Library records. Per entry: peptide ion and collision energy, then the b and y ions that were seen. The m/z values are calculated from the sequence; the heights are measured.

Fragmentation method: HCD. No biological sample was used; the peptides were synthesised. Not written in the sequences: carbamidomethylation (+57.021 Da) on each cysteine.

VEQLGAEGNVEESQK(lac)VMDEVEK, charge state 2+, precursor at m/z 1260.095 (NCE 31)
147.113	14	y1
229.118	28	b2
276.155	21	y2
357.177	100	b3
375.224	17	y3
470.261	25	b4
504.266	19	y4
527.282	16	b5
598.320	21	b6
619.293	39	y5
697.329	3	y11^2
727.362	16	b7
750.334	73	y6
784.384	4	b8
811.385	3	y13^2
849.402	43	y7
898.427	19	b9
996.957	5	y17^2
997.495	23	b10
1008.465	4	b18^2
1025.468	1	y18^2
1049.518	17	y8
1072.986	1	b19^2
1082.010	12	y19^2
1126.537	3	b11
1146.039	2	y20^2
1177.577	13	y9
1210.560	4	y21^2
1255.580	1	b12
1264.609	25	y10
1393.651	17	y11
1522.694	44	y12
1621.763	6	y13
1735.805	8	y14
1769.855	1	b16
1792.827	31	y15
1921.870	8	y16

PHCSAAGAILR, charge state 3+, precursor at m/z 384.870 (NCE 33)
175.119	100	y1
235.119	42	b2
241.594	4	b4^2
277.113	3	b5^2
288.203	41	y2
341.142	2	b7^2
395.150	10	b3
401.287	36	y3
472.324	14	y4
482.182	18	b4
529.346	65	y5
553.219	21	b5
600.383	22	y6
681.277	7	b7

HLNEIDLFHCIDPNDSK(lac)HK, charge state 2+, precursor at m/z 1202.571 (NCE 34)
251.150	38	b2
284.172	47	y2
484.288	23	y3
494.236	32	b4
722.347	24	b6
835.431	23	b7
897.442	100	y7
982.499	24	b8

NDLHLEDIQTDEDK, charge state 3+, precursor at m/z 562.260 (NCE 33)
147.113	42	y1
230.077	13	b2
262.140	41	y2
343.161	4	b3
391.182	18	y3
419.190	8	b7^2
480.220	23	b4
506.209	34	y4
593.304	17	b5
607.257	99	y5
671.810	9	y11^2
722.347	11	b6
735.316	32	y6
837.374	100	b7
848.400	5	y7
950.458	19	b8
963.427	7	y8
1092.469	7	y9
1205.553	7	y10

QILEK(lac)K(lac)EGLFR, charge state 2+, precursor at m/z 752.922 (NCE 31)
175.119	97	y1
242.150	53	b2
311.171	3	y5^2
322.187	35	y2
355.234	21	b3
411.229	10	y6^2
435.271	6	y3
492.293	68	y4
511.287	22	y7^2
575.809	5	y8^2
621.336	48	y5
632.351	6	y9^2
665.866	6	b10^2
684.393	7	b5
821.452	59	y6
884.509	1	b6
1021.568	66	y7
1150.610	80	y8
1263.694	100	y9

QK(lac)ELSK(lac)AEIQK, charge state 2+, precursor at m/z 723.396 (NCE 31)
147.113	100	y1
275.171	36	y2
329.182	30	b2
388.255	31	y3
394.729	2	y6^2
429.732	2	b6^2
438.245	12	y7^2
458.225	14	b3
465.251	4	b7^2
517.298	11	y4
559.309	2	y9^2
588.335	34	y5
659.367	15	y10^2
788.451	14	y6
858.457	9	b6
875.483	42	y7
988.567	33	y8
1117.610	25	y9
1317.726	1	y10